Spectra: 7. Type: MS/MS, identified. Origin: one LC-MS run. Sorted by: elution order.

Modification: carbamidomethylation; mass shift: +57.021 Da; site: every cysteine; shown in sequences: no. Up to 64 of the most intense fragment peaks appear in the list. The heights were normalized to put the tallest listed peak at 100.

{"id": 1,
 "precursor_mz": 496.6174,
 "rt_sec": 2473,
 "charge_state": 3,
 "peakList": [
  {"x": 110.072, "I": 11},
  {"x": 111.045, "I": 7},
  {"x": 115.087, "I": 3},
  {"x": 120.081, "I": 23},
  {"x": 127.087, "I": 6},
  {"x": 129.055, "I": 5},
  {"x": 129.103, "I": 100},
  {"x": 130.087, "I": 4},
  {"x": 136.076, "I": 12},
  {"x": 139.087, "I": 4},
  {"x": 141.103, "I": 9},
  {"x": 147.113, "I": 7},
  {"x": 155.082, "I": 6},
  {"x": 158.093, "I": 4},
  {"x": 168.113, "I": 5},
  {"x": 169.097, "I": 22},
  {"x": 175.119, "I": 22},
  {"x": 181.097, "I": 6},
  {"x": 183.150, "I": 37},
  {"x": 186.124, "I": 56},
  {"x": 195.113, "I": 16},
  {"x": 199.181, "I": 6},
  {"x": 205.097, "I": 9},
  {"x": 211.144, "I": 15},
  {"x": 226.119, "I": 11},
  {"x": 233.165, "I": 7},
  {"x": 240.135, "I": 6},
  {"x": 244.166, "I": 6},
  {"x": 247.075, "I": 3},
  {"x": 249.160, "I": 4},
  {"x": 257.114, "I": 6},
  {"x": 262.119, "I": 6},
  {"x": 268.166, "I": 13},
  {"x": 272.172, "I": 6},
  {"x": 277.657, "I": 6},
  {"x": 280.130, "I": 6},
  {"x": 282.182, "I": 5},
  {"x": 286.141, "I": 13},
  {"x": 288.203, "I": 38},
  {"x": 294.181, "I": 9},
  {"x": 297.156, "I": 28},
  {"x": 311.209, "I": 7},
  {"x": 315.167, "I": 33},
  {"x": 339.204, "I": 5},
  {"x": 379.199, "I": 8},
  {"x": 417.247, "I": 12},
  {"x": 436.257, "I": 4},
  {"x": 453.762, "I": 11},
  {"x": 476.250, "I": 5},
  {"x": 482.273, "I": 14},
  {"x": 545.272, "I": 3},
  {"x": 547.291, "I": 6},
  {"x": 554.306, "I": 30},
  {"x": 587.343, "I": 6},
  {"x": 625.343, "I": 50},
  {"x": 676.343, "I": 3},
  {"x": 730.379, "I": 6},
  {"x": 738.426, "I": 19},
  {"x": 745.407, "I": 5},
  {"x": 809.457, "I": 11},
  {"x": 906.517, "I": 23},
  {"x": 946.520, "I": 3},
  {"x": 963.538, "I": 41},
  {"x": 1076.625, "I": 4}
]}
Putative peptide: GKEPLGPALAHELR, confident, 99%
Monoisotopic mass: 1486.8256 Da
From protein: Methanethiol oxidase (SELENBP1, Q13228)
Residues: 447-460
Annotation:
110.072,immonium H
127.087,GP-CO internal
155.082,GP internal
158.093,y1-NH3
168.113,b2-H2O
169.097,b2-NH3
175.119,y1
183.150,PL-CO internal
186.124,b2
211.144,PL internal
226.119,GPA internal
268.166,PLG internal
277.657,y4(2+)
282.182,PAL internal
288.203,y2
297.156,b3-H2O
315.167,b3
339.204,LGPA internal
417.247,y3
436.257,PLGPA internal
453.762,y8(2+)
482.273,y9(2+)
554.306,y4
587.343,y11(2+)
625.343,y5
738.426,y6
809.457,y7
906.517,y8
946.520,y9-NH3
963.538,y9
1076.625,y10

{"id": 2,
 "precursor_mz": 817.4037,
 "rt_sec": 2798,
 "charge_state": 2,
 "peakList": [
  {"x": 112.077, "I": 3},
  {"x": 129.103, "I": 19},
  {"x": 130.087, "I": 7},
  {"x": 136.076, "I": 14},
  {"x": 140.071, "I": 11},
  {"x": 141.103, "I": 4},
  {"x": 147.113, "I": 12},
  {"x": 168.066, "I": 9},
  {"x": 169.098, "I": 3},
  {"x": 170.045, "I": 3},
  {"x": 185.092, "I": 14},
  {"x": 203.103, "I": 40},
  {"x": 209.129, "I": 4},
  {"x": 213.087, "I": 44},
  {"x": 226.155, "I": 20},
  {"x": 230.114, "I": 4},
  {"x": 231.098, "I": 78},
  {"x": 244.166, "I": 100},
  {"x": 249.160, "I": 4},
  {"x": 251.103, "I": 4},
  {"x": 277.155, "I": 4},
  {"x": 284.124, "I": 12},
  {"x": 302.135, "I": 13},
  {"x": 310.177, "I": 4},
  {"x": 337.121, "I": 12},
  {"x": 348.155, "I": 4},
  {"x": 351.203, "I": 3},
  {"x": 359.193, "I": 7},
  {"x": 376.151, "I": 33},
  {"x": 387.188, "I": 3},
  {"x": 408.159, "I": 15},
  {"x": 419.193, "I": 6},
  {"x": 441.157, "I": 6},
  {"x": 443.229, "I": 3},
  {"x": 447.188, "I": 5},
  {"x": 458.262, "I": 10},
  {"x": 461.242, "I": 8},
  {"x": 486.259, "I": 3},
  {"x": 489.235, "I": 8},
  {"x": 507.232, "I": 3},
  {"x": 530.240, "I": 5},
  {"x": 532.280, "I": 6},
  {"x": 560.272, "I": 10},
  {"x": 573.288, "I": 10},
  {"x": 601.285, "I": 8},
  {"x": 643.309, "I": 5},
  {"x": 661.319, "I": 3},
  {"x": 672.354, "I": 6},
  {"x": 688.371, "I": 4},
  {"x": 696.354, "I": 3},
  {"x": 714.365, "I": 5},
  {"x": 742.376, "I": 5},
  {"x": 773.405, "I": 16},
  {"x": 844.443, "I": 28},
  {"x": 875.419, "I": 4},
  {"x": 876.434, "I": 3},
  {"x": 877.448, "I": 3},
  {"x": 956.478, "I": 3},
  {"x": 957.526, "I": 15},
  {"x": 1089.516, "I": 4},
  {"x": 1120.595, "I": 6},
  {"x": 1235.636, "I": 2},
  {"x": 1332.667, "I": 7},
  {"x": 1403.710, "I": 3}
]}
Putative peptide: TEAPDYLATVDVDPK, confident, 99%
Monoisotopic mass: 1632.7883 Da
From protein: Methanethiol oxidase (SELENBP1, Q13228)
Residues: 38-52
Annotation:
129.103,y1-H2O
130.087,y1-NH3
136.076,immonium Y
141.103,AP-CO internal
147.113,y1
169.098,AP internal
203.103,a2
213.087,b2-H2O
226.155,y2-H2O
231.098,b2
244.166,y2
249.160,YL-CO internal
277.155,YL internal
284.124,b3-H2O
302.135,b3
359.193,y3
376.151,PDY internal
387.188,ATVD internal
447.188,APDY internal
458.262,y4
489.235,PDYL internal
560.272,PDYLA internal
573.288,y5
661.319,PDYLAT internal
672.354,y6
773.405,y7
844.443,y8
957.526,y9
1120.595,y10
1332.667,y12
1403.710,y13

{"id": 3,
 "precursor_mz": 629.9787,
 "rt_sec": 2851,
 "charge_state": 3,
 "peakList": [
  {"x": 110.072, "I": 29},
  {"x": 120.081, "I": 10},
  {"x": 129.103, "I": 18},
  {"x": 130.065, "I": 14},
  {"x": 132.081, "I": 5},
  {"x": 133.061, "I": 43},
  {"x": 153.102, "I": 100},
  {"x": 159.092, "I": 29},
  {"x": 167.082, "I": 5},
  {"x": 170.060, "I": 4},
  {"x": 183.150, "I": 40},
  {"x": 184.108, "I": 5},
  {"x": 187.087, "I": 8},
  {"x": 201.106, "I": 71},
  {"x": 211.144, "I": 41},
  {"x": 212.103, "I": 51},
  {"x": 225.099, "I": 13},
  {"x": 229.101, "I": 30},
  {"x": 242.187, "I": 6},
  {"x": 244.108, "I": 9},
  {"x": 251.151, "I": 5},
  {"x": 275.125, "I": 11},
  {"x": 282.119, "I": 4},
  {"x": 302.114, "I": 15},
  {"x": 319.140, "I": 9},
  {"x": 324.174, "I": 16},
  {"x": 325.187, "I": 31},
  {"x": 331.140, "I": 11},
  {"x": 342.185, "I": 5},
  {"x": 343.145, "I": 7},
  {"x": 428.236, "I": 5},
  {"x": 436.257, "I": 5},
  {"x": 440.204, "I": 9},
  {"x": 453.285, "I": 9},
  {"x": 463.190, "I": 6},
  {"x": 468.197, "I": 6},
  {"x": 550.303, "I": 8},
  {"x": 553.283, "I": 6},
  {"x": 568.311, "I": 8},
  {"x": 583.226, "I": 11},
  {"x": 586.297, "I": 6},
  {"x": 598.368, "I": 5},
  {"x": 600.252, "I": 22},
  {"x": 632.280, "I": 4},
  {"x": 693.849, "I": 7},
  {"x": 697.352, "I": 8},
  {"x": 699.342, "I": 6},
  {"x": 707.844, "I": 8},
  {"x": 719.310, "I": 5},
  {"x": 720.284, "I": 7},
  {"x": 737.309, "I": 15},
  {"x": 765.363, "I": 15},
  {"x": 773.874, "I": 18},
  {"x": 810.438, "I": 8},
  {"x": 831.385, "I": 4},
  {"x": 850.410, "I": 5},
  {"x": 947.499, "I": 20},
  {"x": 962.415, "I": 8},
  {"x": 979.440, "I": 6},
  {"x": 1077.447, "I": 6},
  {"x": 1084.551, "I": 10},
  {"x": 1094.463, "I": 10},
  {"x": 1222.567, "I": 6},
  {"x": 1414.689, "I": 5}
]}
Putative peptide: LPMPNLKDELHHSGWN, confident, 99%
Monoisotopic mass: 1886.9098 Da
From protein: Methanethiol oxidase (SELENBP1, Q13228)
Residues: 63-78
Annotation:
110.072,immonium H
133.061,y1
159.092,immonium W
183.150,a2
211.144,b2
282.119,HSG internal
302.114,y2-NH3
319.140,y2
324.174,b3-H2O
325.187,PNL internal
331.140,SGW internal
342.185,b3
343.145,MPN internal
453.285,PNLK internal
463.190,y4
468.197,HSGW internal
553.283,b5
568.311,PNLKD internal
583.226,y5-NH3
600.252,y5
697.352,PNLKDE internal
720.284,y6-NH3
737.309,y6
765.363,y13-NH3(2+)
773.874,y13(2+)
962.415,y8-NH3
979.440,y8
1077.447,y9-NH3
1094.463,y9
1222.567,y10

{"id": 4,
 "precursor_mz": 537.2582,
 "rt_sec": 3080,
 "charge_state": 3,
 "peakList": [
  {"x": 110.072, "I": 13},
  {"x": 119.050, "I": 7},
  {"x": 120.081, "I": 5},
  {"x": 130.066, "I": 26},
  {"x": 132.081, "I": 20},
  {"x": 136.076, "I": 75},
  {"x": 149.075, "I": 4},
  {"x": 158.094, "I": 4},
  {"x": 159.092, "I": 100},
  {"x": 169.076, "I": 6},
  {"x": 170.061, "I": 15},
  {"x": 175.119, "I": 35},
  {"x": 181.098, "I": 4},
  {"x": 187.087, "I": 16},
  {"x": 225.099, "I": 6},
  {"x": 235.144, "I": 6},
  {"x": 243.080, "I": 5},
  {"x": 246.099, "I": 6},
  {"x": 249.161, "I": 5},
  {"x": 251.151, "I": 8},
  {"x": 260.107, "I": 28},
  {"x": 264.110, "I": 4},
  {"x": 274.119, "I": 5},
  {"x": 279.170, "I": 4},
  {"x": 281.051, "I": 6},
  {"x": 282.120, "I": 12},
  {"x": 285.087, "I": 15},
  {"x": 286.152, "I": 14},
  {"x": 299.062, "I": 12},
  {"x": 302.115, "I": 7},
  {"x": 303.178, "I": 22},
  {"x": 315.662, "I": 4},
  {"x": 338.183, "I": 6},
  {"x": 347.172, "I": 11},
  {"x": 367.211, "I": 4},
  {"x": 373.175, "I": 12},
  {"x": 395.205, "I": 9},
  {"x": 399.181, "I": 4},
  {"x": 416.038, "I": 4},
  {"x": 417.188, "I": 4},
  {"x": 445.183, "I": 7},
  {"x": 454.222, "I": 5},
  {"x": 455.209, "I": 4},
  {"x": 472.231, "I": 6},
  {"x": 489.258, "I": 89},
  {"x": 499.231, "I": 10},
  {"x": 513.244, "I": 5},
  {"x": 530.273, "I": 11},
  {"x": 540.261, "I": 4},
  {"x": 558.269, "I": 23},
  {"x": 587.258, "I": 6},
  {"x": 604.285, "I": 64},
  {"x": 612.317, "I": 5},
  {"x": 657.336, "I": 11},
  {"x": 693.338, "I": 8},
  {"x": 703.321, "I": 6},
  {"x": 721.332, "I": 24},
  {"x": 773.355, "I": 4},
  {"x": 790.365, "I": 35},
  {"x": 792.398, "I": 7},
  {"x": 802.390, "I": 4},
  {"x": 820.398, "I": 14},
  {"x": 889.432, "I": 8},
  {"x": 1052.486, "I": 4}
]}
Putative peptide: YGSHLYVWDWQR, confident, 99%
Monoisotopic mass: 1608.7474 Da
From protein: Methanethiol oxidase (SELENBP1, Q13228)
Residues: 224-235
Annotation:
110.072,immonium H
136.076,immonium Y
158.094,y1-NH3
159.092,immonium W
175.119,y1
225.099,SH internal
251.151,HL internal
264.110,GSH-H2O internal
274.119,WD-CO internal
282.120,GSH internal
286.152,y2-NH3
302.115,WD internal
303.178,y2
338.183,SHL internal
395.205,GSHL internal
417.188,a4
445.183,b4
472.231,y3-NH3
489.258,y3
530.273,a5
540.261,b5-H2O
558.269,b5
587.258,y4-NH3
604.285,y4
693.338,a6
703.321,b6-H2O
721.332,b6
790.365,y5
802.390,b7-H2O
820.398,b7
889.432,y6

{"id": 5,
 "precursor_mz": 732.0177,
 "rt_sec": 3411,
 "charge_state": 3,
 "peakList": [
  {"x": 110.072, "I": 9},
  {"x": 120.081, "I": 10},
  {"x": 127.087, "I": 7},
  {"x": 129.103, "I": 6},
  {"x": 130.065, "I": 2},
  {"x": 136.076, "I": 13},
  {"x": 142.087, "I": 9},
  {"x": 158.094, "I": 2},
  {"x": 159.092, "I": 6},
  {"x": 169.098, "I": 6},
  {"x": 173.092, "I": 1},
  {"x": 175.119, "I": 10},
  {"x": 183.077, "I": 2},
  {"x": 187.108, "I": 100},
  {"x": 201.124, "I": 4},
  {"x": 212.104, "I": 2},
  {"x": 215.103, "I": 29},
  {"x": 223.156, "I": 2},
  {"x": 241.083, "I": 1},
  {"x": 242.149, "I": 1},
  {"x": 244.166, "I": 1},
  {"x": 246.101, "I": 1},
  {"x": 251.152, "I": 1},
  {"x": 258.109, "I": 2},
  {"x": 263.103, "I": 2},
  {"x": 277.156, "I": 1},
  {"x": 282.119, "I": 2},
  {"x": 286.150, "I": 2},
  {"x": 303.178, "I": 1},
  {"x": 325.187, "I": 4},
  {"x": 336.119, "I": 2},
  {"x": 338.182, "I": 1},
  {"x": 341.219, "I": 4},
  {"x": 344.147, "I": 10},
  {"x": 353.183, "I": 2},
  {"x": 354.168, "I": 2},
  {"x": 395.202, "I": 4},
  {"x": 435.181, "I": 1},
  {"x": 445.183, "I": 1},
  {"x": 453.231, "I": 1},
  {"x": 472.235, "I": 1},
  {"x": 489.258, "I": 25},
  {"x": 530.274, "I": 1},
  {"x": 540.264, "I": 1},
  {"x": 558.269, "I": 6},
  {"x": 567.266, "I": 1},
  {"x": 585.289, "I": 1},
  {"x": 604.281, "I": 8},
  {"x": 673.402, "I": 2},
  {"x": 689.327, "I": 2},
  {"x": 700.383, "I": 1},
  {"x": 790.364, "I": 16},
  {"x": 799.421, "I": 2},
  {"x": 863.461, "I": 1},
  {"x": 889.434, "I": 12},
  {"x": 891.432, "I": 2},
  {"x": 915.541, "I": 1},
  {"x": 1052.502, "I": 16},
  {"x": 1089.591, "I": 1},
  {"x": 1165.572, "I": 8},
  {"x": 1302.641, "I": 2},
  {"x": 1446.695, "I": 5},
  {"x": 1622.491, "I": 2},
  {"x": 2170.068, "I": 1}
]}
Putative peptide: DVEAGLYGSHLYVWDWQR, confident, 99%
Monoisotopic mass: 2193.0280 Da
From protein: Methanethiol oxidase (SELENBP1, Q13228)
Residues: 218-235
Annotation:
110.072,immonium H
136.076,immonium Y
158.094,y1-NH3
159.092,immonium W
175.119,y1
187.108,a2
215.103,b2
223.156,HL-CO internal
242.149,AGL internal
251.152,HL internal
258.109,EAG internal
277.156,LY internal
282.119,GSH internal
286.150,y2-NH3
303.178,y2
338.182,SHL internal
344.147,b3
395.202,GSHL internal
445.183,YGSH internal
472.235,y3-NH3
489.258,y3
585.289,b6
604.281,y4
790.364,y5
889.434,y6
1052.502,y7
1165.572,y8
1302.641,y9
1446.695,y11

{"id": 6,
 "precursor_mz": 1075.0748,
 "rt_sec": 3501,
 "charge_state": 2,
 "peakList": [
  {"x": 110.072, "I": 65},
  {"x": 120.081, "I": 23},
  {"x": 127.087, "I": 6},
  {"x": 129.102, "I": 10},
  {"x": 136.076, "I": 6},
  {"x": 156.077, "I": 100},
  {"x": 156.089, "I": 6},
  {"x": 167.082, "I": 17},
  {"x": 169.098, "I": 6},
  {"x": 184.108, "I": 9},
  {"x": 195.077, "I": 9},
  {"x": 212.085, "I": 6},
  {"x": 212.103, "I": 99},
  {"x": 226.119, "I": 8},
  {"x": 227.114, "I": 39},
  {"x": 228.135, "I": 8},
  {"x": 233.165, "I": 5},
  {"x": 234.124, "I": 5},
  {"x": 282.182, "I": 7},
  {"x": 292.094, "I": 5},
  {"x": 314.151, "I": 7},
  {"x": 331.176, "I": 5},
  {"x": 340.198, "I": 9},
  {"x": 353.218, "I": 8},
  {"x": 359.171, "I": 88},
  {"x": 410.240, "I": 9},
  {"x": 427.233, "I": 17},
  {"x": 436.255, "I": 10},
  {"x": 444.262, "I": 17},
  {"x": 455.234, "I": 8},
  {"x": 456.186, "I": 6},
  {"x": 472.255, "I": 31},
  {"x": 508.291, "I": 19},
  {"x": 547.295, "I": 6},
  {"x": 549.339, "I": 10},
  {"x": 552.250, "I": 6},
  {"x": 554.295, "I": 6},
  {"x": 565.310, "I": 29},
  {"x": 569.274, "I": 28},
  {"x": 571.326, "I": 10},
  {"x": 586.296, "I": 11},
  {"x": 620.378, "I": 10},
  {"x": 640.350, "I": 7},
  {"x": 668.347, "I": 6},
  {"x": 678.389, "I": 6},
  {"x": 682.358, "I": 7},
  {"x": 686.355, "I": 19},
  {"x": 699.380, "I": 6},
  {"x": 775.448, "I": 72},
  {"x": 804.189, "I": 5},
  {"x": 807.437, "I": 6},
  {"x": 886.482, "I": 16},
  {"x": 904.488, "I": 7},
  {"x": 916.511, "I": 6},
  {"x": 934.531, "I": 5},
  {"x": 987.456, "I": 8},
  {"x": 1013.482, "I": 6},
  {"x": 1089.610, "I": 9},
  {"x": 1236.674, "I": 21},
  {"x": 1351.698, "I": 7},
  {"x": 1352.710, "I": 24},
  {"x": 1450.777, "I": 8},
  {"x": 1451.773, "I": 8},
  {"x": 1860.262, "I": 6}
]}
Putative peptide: LNPNFLVDFGKEPLGPALAH, confident, 99%
Monoisotopic mass: 2148.1368 Da
From protein: Methanethiol oxidase (SELENBP1, Q13228)
Residues: 438-457
Annotation:
110.072,immonium H
120.081,immonium F
156.077,y1
169.098,PA internal
184.108,NP-CO internal
212.103,NP internal
226.119,GPA internal
227.114,y2
228.135,b2
282.182,PAL internal
340.198,y3
353.218,PALA internal
359.171,PNF internal
436.255,PLGPA internal
472.255,PNFL internal
508.291,y5
549.339,PLGPAL internal
565.310,y6
569.274,b5-NH3
571.326,PNFLV internal
586.296,b5
678.389,y7
682.358,b6-NH3
686.355,PNFLVD internal
699.380,b6
775.448,y8
886.482,y9-H2O
904.488,y9
1089.610,y11
1236.674,y12
1351.698,y13
1450.777,y14
1451.773,y14 M+1

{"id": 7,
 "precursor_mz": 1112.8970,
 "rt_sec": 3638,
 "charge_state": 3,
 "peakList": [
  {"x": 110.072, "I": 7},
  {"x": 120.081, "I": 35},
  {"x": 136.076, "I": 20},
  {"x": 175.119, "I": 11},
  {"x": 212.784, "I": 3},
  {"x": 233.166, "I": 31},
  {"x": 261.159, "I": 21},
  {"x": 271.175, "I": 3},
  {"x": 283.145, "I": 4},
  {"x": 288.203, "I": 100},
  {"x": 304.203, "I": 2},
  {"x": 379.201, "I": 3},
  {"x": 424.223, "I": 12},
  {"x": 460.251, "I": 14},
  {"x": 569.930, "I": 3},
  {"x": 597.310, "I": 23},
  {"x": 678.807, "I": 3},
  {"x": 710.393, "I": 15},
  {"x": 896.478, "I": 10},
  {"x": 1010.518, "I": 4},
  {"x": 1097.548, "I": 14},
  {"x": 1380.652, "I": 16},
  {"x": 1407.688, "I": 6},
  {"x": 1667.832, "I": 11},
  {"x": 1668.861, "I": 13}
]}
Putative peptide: M(ox)PGLITDILLSLDDRFLYFSNWLHGDLR, probable, 90%
Monoisotopic mass: 3335.7013 Da
From protein: Methanethiol oxidase (SELENBP1, Q13228)
Residues: 306-333
Annotation:
110.072,immonium H
120.081,immonium F
136.076,immonium Y
175.119,y1
233.166,FL-CO internal
261.159,FL internal
271.175,y2-NH3
288.203,y2
424.223,FLY internal
460.251,y4
597.310,y5
710.393,y6
896.478,y7
1010.518,y8
1097.548,y9
1407.688,y11
1667.832,y13
1668.861,precursor(2+)

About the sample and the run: Material from Homo sapiens was analysed. Fragmentation: HCD.